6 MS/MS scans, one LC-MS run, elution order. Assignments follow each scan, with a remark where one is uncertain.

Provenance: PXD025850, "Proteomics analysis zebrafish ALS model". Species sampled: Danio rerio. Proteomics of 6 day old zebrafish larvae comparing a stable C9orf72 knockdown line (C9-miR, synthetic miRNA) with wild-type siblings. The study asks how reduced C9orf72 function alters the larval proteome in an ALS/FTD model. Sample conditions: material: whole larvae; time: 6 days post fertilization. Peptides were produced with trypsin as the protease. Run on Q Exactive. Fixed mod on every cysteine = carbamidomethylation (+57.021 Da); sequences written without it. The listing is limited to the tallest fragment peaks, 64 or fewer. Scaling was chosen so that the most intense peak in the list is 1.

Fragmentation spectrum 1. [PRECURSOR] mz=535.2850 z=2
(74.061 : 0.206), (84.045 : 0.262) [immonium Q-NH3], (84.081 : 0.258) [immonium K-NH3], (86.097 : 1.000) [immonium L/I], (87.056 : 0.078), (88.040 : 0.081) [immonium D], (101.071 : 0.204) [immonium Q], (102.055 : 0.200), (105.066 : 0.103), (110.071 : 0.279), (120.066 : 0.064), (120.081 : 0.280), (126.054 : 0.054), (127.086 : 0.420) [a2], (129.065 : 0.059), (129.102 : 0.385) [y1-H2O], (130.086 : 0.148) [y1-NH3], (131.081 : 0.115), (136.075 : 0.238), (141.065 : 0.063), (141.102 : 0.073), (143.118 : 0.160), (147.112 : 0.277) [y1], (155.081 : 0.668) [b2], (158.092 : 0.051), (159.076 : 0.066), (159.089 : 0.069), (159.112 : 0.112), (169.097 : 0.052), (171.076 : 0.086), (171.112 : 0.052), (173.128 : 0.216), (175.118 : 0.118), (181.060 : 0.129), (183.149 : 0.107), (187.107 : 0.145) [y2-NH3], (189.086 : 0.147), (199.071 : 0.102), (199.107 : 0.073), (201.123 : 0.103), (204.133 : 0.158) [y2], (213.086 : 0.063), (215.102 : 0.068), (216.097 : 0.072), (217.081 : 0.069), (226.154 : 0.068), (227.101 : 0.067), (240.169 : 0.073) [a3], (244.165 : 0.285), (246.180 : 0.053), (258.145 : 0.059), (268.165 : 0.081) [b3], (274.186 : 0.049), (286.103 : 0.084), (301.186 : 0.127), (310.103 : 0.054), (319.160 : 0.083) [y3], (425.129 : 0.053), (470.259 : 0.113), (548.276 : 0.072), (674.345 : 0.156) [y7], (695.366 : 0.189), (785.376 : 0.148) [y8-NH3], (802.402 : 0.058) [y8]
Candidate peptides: {"GPIQGGLQDGK": "almost certain"}
Modified residues: none | Bonds covered: 6 of 10 | Observed mass: 1068.555 Da

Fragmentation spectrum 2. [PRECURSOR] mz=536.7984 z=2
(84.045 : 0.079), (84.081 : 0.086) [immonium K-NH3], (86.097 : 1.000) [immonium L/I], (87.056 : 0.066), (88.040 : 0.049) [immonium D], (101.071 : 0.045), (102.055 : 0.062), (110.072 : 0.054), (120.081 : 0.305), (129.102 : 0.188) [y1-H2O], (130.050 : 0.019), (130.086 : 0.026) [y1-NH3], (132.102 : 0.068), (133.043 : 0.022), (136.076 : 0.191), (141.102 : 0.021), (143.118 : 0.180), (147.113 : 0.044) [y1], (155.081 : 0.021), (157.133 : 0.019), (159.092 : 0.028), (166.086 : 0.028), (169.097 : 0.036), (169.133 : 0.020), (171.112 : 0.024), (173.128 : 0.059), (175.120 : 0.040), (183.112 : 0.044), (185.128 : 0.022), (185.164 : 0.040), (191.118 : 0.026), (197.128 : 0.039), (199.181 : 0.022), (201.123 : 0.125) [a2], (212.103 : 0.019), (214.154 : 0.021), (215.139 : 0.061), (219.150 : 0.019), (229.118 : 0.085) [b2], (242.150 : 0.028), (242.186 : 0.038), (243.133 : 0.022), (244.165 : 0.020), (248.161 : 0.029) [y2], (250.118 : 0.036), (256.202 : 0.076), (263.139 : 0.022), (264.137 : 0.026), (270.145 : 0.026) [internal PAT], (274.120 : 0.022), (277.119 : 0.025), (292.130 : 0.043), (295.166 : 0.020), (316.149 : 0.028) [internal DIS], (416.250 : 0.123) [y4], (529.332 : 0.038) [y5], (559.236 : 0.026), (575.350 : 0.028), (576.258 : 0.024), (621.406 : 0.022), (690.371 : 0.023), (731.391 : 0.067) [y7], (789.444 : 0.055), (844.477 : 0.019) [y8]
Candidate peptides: {"LDISDLPATK": "almost certain"}
Modified residues: none | Bonds covered: 6 of 9 | Organism: Danio rerio | Observed mass: 1071.582 Da

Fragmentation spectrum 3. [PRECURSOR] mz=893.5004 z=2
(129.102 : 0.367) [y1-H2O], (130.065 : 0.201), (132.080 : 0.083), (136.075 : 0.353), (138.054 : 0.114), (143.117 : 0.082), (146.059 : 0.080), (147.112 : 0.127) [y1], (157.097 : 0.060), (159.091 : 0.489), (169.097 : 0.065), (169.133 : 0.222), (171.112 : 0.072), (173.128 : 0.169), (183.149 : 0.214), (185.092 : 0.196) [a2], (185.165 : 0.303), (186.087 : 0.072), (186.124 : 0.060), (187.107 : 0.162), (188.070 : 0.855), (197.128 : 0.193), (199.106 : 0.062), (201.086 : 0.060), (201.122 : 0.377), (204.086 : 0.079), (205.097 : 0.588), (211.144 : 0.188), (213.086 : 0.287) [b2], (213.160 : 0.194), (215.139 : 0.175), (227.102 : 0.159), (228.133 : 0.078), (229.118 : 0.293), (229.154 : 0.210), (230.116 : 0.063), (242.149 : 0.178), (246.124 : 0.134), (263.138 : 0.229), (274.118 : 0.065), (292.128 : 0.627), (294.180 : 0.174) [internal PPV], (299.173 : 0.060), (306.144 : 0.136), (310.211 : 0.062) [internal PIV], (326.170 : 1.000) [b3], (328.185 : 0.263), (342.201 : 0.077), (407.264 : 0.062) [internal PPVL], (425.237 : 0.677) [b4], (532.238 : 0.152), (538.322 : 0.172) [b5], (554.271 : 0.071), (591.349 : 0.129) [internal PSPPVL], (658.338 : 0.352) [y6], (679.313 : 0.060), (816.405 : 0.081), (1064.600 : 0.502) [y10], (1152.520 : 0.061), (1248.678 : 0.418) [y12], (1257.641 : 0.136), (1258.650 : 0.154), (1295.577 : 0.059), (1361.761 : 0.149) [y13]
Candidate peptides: {"DPIVLPSPPVLPEAVDK": "highly likely"}
Modified residues: none | Bonds covered: 7 of 16 | Organism: Danio rerio | Observed mass: 1784.986 Da

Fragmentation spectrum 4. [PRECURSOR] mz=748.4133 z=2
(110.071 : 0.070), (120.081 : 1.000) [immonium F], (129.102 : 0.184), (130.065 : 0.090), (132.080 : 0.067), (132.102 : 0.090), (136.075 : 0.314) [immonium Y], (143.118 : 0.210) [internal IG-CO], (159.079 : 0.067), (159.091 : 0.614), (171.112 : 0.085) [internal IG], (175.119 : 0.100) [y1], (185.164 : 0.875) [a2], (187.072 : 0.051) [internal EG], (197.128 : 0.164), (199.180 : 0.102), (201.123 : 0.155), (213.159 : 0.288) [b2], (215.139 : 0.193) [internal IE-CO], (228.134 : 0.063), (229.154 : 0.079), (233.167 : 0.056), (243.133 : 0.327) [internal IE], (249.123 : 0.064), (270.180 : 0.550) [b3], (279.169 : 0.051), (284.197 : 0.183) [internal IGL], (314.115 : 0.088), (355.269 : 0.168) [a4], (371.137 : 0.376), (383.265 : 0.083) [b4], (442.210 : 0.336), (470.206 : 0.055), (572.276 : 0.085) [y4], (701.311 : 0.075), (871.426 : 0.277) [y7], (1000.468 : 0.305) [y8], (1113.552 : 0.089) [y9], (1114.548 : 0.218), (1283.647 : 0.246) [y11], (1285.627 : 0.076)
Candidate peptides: {"VIGLIEGLEYSFR": "almost certain"}
Modified residues: none | Bonds covered: 7 of 12 | Organism: Danio rerio | Observed mass: 1494.812 Da

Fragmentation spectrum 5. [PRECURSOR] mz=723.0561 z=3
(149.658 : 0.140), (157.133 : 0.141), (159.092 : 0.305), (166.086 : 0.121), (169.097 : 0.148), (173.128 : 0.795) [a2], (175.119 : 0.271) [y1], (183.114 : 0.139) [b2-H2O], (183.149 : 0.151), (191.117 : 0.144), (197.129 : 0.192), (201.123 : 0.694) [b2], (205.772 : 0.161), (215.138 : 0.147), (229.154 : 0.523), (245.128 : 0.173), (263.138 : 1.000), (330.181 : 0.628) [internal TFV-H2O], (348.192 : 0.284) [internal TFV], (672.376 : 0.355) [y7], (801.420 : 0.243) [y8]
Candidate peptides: {"TVYTFVGSPTTVIEGALNAAR": "about even"}
Observed mass: 2166.146 Da

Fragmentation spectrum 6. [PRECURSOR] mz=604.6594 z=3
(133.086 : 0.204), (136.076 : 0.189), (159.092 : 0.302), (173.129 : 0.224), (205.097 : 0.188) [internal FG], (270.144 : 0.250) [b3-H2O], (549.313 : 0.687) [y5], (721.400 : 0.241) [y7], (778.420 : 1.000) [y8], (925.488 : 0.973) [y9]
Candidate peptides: {"SSISGLAATVFGATGFLGR": "about even"}
Observed mass: 1810.956 Da